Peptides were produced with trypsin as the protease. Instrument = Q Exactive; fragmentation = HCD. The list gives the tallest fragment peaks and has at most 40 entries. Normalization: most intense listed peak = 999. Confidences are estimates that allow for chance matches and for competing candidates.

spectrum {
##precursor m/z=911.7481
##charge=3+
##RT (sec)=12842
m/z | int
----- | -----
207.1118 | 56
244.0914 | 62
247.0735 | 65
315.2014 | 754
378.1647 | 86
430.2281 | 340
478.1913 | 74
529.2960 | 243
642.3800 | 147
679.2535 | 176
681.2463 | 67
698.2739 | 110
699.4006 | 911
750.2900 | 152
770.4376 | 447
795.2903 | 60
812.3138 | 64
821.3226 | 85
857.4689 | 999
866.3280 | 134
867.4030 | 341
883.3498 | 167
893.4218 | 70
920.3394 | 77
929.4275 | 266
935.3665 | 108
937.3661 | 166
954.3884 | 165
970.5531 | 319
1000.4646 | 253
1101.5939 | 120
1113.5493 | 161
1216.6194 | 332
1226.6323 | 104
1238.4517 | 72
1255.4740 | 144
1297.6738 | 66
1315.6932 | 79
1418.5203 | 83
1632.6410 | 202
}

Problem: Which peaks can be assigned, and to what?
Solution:
315.2014: y3 +PAK
430.2281: y4 +D
529.2960: y5 +V
642.3800: y6 +I
699.4006: y7 +G
770.4376: y8 +A
857.4689: y9 +S
970.5531: y10 +L
1101.5939: y11 +M
1216.6194: y12 +D
1315.6932: y13 +V
478.1913: b4
698.2739: b6 +GY
812.3138: b7 +N
883.3498: b8 +A
954.3884: b9 +A
1255.4740: b12 +N[+0.9840]GE
1632.6410: b15 +YVD
1297.6738: y13-H2O
681.2463: b6-NH3
795.2903: b7-NH3
866.3280: b8-NH3
937.3661: b9-NH3
1238.4517: b12-NH3
207.1118: a2
244.0914: internal NE
247.0735: internal DM
378.1647: internal YVD

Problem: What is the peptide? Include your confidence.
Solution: SFNEGYNAAN[+0.9840]GEYVDMLSAGIVDPAK (confidence 90%)